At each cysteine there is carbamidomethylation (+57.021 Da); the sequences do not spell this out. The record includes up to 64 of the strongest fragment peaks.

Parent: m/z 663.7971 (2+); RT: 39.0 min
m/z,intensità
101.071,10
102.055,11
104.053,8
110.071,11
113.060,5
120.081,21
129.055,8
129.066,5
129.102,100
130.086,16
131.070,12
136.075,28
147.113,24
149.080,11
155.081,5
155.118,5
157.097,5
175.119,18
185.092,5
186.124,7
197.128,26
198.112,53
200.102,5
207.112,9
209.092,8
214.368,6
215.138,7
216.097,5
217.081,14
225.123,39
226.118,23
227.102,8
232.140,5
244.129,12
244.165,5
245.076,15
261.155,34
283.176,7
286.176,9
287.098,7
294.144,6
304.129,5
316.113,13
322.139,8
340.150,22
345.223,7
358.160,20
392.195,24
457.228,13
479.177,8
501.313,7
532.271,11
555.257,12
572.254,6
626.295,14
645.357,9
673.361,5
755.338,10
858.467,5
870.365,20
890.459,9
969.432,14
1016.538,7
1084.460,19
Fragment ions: y1 +K (147.113); y2 +N (261.155); y3 +M (392.195); y4 +Y (555.257); y5 +A (626.295); y6 +E (755.338); y7 +D (870.365); y8 +V (969.432); y9 +D (1084.460); b2 +K(glut)D (358.160); b3 +V (457.228); b4 +D (572.254); y1-H2O (129.102); y1-NH3 (130.086); y2-NH3 (244.129); b2-H2O (340.150); a1 (215.138); int DEA (316.113); int DEAY (479.177); immonium E (102.055); immonium M (104.053); immonium Y (136.075)
Leading candidate: K(glut)DVDEAYMNK (0.90)
Modifications: glutarylation on K1
Molecular formula: C56H87N13O22S
Theoretical neutral mass: 1325.5809 Da
Share of listed intensity explained: 49%
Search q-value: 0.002
Protein match: Keratin, type II cytoskeletal 8 (Krt8, P11679)
Organism: Mus musculus
Measured neutral mass: 1325.580 Da
Order not fixed by the main ion series: none

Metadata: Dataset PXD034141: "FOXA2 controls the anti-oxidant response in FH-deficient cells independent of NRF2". In terms of species, the sample is from Mus musculus. Conditions of this sample: strain: Fh1-/- clone 1 cell line; material: cells; genotype: Fh1 knockout; time: 48 hours culture; extract: RIME immunoprecipitation, on-bead tryptic digest. The enzyme used for digestion was trypsin. Instrument and fragmentation method: Q Exactive HF, HCD.